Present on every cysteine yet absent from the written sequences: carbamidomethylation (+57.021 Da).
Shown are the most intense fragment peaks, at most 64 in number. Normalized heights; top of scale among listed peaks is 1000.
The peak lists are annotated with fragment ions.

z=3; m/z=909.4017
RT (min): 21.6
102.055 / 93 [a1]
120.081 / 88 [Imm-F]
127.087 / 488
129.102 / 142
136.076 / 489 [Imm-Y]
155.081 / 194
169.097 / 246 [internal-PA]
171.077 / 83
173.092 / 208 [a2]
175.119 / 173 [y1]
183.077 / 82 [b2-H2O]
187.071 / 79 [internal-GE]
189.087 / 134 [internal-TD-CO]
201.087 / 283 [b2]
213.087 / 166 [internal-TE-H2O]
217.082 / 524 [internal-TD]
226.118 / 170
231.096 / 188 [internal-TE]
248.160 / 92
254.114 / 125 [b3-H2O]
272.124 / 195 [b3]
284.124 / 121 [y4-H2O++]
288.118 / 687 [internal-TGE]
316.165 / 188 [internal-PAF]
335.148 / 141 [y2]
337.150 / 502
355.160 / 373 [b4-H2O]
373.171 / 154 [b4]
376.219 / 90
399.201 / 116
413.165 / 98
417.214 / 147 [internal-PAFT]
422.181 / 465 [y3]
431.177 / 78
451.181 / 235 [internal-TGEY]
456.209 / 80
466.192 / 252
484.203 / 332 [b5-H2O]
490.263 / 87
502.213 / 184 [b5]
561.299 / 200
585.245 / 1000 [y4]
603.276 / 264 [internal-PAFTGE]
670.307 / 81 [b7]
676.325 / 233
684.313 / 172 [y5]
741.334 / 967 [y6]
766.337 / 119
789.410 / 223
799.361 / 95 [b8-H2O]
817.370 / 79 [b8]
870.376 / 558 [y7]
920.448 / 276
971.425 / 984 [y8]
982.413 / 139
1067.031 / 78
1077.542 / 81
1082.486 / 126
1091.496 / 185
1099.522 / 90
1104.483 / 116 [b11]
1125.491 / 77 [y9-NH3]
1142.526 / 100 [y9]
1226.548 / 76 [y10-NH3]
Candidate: EAATEPAFTGEYTDTK[Carbamyl]TEGVYSCR [probable, 90%]
Intensity explained: 72%
Bond coverage: 16 of 23
Protein's organism: Streptomyces coelicolor
Stretches of unproven order: E1-A2, P6-A7, T9-E11, Y12-T15

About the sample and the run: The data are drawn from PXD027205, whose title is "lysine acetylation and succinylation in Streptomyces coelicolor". Taxonomy: Streptomyces coelicolor. Recorded for this sample: strain: M145; material: mycelium cells; medium: TSB with 50 mM glucose; time: log phase, 2 days. Enzyme: trypsin. Which instrument and fragmentation? Q Exactive HF-X and HCD.